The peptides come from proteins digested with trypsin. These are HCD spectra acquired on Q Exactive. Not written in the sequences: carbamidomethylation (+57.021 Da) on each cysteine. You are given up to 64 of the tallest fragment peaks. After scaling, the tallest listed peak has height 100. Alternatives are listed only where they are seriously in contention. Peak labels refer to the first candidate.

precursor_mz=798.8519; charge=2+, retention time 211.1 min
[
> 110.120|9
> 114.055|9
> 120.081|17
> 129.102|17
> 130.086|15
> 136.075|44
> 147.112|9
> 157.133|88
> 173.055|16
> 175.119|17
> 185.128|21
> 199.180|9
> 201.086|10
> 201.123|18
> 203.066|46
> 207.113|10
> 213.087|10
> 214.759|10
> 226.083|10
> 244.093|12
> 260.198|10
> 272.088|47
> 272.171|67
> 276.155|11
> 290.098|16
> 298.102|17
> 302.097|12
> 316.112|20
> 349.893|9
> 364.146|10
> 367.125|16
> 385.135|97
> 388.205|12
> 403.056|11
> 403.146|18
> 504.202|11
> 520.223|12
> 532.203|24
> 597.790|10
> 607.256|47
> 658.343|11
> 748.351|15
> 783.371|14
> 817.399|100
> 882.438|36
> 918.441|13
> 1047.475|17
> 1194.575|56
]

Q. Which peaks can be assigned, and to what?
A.
147.112 → y1
276.155 → y2
520.223 → y4
607.256 → y5
817.399 → y7
918.441 → y8
1047.475 → y9
597.790 → y10++
114.055 → b1
201.086 → b2
316.112 → b3
403.146 → b4
129.102 → y1-H2O
130.086 → y1-NH3
298.102 → b3-H2O
385.135 → b4-H2O
532.203 → b5-H2O
201.123 → int IS
203.066 → int SD
272.088 → int SDS-H2O
290.098 → int SDS
120.081 → imm. F

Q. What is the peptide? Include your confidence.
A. (+42.01)-ASDSFETPISDEEK
ID confidence: secure, 99%